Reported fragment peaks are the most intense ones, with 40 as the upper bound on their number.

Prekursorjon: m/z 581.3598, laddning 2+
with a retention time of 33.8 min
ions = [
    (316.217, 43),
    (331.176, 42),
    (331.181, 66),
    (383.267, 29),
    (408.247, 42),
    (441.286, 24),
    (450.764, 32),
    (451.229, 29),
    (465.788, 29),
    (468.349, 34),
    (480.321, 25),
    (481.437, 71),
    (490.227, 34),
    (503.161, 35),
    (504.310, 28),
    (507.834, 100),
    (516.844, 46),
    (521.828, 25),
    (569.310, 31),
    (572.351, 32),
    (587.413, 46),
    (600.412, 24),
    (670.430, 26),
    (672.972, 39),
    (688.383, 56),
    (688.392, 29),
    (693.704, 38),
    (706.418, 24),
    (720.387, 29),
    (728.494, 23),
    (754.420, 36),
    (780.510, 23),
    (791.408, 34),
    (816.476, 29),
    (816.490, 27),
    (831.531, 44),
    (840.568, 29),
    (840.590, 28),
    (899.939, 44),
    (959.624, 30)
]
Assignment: MAKMIIKLIT
Certainty: very high, 99%
Other possibilities: none
Error: +2.2 ppm; Bond coverage: 6 of 9; Measured neutral mass: 1160.705 Da; Order not fixed by the main ion series: M1-A2, M4-I5
What each peak is: b3 331.181, y8^2+ 480.321, b9^2+ 521.828, precursor-H2O^2+ 572.351, y5 587.413, b6 688.392, b7 816.490, y7 831.531, y8 959.624

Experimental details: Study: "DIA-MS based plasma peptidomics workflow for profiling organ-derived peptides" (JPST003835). The biological source of the sample is Mus musculus. Sample conditions: material: liver; extract: endogenous peptide extract. No enzymatic digestion preceded the measurement of these peptides. MS instrument: timsTOF HT.